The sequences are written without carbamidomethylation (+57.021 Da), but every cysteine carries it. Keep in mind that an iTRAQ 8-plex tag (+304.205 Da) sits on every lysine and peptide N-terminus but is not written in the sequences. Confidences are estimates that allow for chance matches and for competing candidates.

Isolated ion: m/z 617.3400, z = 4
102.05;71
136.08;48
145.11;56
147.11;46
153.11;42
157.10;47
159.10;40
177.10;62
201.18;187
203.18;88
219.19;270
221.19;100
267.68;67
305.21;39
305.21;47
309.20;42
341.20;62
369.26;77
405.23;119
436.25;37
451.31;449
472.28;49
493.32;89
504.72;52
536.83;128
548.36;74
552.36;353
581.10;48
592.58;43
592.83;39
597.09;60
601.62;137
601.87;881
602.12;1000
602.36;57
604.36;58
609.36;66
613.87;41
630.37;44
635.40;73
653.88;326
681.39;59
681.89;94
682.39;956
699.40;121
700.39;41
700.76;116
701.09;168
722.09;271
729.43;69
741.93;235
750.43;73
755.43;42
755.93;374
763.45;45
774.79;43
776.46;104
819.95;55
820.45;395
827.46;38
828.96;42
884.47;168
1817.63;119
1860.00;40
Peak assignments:
- imm E, 102.05
- imm Y, 136.08
- y2-H2O++, 267.68
- cleaved tag, 305.21
- y3-H2O++, 341.20
- b1++, 369.26
- y4-H2O++, 405.23
- y1, 451.31
- b3++, 493.32
- b4++, 536.83
- y2, 552.36
- b5-H2O++, 609.36
- y3-CH4SO, 635.40
- b6++, 653.88
- y3-H2O, 681.39
- b7++, 682.39
- y3, 699.40
- y3 iso1, 700.39
- b8++, 755.93
- y4-CH4SO, 763.45
- b9++, 820.45
- y4, 827.46
- b10++, 884.47
Assignment: KTFSYAGFEQM[+15.9949]TK
How sure: confident
PTMs: oxidation on M11 | Theoretical neutral mass: 2465.3393 Da | Error: -3.4 ppm | Matched intensity: 45% | Measured neutral mass: 2465.331 Da | Stretches of unproven order: T2-F3, Y5-A6

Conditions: The sample analysed here came from Phaeodactylum tricornutum. The diatom Phaeodactylum tricornutum was grown under varying iron levels over a diel cycle, or under short-term nitrogen changes with different nitrogen sources. The proteome and phosphoproteome were profiled with iTRAQ labelling to find phosphorylation changes tied to nutrient status. Recorded for this sample: material: cells; fraction: fraction 3. Spectrometer: LTQ Orbitrap Velos.